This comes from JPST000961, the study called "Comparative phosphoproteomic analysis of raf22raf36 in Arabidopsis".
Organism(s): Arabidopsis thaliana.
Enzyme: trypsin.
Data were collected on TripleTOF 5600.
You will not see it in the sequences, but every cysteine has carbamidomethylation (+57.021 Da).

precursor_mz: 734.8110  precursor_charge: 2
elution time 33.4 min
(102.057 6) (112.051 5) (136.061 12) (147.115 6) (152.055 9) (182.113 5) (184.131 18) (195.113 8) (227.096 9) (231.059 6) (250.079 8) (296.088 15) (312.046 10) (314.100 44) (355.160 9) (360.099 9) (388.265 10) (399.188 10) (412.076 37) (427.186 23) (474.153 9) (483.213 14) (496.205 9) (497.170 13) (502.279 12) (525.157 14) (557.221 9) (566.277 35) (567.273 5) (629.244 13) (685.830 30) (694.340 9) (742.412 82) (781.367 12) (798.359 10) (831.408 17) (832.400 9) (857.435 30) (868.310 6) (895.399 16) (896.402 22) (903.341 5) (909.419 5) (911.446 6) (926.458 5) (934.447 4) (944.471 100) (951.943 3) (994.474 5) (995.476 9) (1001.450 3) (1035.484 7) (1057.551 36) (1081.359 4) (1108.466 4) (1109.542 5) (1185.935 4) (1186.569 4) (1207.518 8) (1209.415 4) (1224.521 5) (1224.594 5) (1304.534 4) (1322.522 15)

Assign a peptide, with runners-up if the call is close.
  S[Phospho]DEISDPEQQIK | 99%

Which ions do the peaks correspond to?
147.115: y(1)
742.412: y(6)
857.435: y(7)
944.471: y(8)
1057.551: y(9)
412.076: b(3)
525.157: b(4)
1081.359: b(9)
1209.415: b(10)
1322.522: b(11)
926.458: y(8)-H2O
314.100: b(3)-H3PO4
427.186: b(4)-H3PO4
629.244: b(6)-H3PO4
1224.521: b(11)-H3PO4
685.830: precursor-H3PO4++
355.160: internal PEQ

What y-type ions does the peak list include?
y1, y6, y7, y8 and y9.

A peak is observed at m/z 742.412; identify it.
m/z 742.412 is labelled y(6), which refers to the last 6 residues (PEQQIK), charge 1+.